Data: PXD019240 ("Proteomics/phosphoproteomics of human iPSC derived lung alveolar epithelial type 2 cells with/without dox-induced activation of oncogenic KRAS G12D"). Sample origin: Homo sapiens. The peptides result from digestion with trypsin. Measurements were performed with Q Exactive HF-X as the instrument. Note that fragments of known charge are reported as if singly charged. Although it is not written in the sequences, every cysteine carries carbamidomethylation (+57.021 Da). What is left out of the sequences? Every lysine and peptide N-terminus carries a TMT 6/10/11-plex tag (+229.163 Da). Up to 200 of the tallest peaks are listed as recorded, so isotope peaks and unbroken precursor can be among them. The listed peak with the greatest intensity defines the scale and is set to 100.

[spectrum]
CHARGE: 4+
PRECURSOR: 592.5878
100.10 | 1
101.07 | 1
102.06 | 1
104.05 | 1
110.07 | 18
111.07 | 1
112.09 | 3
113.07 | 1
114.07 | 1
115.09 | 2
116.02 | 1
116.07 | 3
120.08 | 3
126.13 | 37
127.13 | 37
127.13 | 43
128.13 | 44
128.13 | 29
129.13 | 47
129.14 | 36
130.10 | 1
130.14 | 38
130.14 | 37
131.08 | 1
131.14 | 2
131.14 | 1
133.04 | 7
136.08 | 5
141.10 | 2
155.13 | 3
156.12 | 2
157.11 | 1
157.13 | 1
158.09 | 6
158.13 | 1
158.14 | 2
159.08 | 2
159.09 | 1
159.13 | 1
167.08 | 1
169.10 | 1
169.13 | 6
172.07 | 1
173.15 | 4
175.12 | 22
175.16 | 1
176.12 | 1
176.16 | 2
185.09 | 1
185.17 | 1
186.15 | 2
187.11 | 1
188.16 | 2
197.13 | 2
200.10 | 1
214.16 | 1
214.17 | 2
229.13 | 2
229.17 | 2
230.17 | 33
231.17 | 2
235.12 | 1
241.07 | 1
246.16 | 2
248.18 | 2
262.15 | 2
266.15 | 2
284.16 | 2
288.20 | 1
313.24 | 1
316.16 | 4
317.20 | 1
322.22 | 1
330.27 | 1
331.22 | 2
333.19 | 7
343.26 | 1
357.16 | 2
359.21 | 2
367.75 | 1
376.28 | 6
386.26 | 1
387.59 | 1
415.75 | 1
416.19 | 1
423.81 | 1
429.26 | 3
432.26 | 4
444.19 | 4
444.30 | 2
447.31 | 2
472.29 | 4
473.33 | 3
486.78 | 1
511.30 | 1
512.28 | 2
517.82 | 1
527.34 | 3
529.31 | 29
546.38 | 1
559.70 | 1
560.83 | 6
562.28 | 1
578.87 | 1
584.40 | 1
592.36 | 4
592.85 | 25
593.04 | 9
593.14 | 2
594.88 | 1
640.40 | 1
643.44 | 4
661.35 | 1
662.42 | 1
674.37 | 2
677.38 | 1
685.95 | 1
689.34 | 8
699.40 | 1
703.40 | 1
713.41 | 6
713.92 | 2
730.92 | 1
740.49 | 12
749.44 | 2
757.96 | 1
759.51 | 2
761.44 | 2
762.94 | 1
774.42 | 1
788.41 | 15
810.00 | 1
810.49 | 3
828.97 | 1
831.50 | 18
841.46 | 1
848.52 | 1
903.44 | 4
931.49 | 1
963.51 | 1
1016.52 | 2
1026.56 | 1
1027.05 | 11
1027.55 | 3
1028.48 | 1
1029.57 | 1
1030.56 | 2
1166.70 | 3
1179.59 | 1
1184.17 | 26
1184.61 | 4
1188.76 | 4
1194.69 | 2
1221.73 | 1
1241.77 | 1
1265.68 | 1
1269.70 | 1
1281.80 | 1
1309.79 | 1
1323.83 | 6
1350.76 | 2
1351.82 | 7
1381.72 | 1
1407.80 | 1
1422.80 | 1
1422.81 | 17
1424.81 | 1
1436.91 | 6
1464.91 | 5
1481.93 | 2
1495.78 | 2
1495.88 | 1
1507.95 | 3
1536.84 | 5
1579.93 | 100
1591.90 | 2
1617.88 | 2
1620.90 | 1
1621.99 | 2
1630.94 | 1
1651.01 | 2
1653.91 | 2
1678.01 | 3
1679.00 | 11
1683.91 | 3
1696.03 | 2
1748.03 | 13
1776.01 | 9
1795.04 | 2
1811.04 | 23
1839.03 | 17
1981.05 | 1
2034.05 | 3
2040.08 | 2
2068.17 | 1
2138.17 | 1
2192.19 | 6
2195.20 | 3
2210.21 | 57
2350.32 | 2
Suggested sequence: EKDKYLDVCPVSAR - 0.99
Modifications: only the fixed ones | Elemental formula: C96[13C]12H178N23[15N]3O30S | Monoisotopic mass: 2366.3237 Da | Precursor error: -0.7 ppm | Cleavages seen: 12 of 13 | Stretches of unproven order: K2-D3
Ion assignments: immonium E at 102.06; immonium R-NH3 at 112.09; tag reporter at 126.13; tag reporter at 127.13; tag reporter at 127.13; tag reporter at 128.13; tag reporter at 128.13; tag reporter at 129.13; tag reporter at 129.14; tag reporter at 130.14; tag reporter at 130.14; SA-CO internal at 131.08; tag reporter at 131.14; tag reporter at 131.14; immonium C(cam) at 133.04; immonium Y at 136.08; y1-H2O at 157.11; y1-NH3 at 158.09; SA internal at 159.08; VS-H2O internal at 169.10; PV-CO internal at 169.13; y1 at 175.12; y1 13C at 176.12; VS internal at 187.11; PV internal at 197.13; y2-NH3 at 229.13; whole tag at 230.17; whole tag 13C at 231.17; y2 at 246.16; PVS-H2O internal at 266.15; PVS internal at 284.16; y3-NH3 at 316.16; a1 at 331.22; y3 at 333.19; VCP internal at 357.16; b1 at 359.21; y4 at 432.26; CPVS internal at 444.19; y5-H2O at 511.30; y5-NH3 at 512.28; y5 at 529.31; b4²⁺ at 594.88; y6 at 689.34; DKYL internal at 749.44; y7 at 788.41; b3 at 831.50; y8 at 903.44; y9 at 1016.52; y10 at 1179.59; p²⁺ at 1184.17; b4 at 1188.76; a5 at 1323.83; b5 at 1351.82; a6 at 1436.91; b6 at 1464.91; y11 at 1536.84; b7 at 1579.93; a8 at 1651.01; b8 at 1679.00; a9 at 1811.04; b9 at 1839.03